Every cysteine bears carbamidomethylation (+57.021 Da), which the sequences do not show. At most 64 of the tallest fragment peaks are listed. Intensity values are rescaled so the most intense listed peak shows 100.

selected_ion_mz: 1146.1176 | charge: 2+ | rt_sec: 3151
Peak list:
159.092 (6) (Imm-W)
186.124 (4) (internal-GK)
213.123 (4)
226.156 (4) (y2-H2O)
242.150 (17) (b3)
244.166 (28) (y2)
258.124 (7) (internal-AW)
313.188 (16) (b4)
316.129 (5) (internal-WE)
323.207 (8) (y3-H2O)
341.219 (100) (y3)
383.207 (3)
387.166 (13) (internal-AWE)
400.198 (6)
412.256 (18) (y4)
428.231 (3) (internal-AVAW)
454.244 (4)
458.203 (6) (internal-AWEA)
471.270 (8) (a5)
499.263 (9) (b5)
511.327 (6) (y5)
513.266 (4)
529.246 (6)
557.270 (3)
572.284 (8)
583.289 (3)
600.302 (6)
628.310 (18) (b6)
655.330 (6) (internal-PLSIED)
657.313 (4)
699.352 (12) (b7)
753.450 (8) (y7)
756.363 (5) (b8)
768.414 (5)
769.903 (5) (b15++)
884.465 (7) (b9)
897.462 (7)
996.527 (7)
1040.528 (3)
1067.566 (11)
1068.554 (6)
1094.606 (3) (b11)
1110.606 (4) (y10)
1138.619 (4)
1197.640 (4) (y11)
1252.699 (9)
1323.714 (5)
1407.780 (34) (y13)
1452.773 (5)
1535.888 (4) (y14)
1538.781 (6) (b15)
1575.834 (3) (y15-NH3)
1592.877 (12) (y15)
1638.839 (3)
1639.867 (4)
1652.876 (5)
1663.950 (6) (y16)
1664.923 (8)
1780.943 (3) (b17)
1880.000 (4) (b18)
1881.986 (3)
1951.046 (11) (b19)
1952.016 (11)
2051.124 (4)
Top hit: AAVAWEAGKPLSIEDIEVAPPK
Est. probability: 99%
Other possibilities: -
PTMs: none | Monoisotopic mass: 2290.2209 Da | Explained intensity: 73% | Backbone bonds with an ion: 14 of 21 | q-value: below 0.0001 | Taxon: Gibberella zeae | Precursor neutral mass: 2290.221 Da | Stretches of unproven order: A1-V3, P10-L11, I13-D15, I16-E17, P21-K22

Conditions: Organism of origin: Fusarium graminearum. The study characterises heat shock-induced stress granule-like structures in the wheat pathogen Fusarium graminearum, using purification followed by RNA-seq and proteomics. Proteins in the stress granule-enriched fraction were compared with whole-cell lysate under heat shock to find putative stress granule components, such as the mRNA export factor FgYra1. The sample: extract: stress granule-enriched fraction. Digest: trypsin. Data acquired on Q Exactive.